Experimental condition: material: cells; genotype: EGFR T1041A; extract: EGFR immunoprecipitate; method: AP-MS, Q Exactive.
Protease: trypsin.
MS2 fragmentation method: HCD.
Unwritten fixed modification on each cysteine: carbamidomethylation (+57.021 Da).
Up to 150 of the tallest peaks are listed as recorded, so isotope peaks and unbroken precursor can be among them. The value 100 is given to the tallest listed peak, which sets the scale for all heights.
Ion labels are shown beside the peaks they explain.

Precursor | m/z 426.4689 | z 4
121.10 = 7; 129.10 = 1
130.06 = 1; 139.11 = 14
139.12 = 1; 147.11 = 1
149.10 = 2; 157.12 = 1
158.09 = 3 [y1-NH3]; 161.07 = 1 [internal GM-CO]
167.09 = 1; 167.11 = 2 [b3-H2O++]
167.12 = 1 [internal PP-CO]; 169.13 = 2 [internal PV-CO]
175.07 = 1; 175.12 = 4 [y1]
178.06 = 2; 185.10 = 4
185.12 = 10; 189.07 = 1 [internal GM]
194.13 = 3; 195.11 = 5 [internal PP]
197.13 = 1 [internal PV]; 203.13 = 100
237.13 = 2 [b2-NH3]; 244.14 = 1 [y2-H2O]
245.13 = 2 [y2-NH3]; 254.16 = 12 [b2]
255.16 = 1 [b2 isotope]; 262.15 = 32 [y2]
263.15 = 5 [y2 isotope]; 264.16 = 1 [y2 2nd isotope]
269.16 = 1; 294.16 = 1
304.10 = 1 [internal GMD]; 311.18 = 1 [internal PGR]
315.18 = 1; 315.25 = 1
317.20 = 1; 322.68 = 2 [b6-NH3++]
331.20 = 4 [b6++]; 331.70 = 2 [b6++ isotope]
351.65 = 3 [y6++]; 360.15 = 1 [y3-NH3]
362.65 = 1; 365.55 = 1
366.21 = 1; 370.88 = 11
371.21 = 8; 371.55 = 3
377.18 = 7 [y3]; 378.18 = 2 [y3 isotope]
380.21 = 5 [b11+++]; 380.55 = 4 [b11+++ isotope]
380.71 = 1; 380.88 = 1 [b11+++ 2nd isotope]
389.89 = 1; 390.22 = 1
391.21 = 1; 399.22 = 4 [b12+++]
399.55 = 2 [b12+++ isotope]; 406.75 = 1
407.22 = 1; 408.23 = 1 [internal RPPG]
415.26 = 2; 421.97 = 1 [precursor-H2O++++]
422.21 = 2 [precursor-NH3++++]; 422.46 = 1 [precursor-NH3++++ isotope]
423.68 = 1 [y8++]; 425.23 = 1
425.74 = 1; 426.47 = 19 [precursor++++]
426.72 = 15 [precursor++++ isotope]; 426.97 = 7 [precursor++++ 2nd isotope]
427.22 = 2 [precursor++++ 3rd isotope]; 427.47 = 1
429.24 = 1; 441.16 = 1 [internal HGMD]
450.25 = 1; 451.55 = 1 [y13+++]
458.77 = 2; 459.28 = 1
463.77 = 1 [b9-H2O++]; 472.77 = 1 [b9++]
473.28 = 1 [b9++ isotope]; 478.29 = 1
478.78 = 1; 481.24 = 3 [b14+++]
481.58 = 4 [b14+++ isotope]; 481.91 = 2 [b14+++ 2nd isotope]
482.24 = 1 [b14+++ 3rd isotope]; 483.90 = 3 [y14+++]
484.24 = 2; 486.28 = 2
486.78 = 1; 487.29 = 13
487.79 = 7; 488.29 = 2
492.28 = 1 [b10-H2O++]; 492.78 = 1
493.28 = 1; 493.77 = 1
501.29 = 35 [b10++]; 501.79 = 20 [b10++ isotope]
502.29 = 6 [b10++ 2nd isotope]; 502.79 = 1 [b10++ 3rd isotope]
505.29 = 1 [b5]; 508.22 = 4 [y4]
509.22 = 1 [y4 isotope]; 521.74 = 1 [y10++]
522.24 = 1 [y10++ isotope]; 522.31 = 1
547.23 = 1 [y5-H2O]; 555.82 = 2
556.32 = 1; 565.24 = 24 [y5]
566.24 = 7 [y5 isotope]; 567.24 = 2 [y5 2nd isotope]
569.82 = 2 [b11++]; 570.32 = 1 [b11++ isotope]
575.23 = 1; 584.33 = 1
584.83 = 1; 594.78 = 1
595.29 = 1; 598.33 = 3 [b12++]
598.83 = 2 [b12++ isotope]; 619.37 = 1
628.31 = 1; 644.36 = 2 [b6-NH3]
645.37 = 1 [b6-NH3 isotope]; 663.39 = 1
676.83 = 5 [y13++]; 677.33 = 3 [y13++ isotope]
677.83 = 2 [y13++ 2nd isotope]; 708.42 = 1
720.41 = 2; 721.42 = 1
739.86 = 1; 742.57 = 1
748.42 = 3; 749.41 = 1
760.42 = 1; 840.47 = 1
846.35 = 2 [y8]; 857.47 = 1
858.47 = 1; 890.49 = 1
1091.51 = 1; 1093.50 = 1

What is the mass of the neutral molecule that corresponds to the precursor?
Using (m/z − 1.00728) × 4, the mass is 1701.846 Da.

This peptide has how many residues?
16 amino acid residues.

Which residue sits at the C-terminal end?
That is arginine (R).

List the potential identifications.
PRPPGRPVSGHGMDSR (very strong)

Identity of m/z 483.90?
m/z 483.90 = y14+++; the last 14 residues (PPGRPVSGHGMDSR), charge 3+.

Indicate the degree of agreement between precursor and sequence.
That is an error of -1.0 ppm, since the calculated m/z is 426.4693.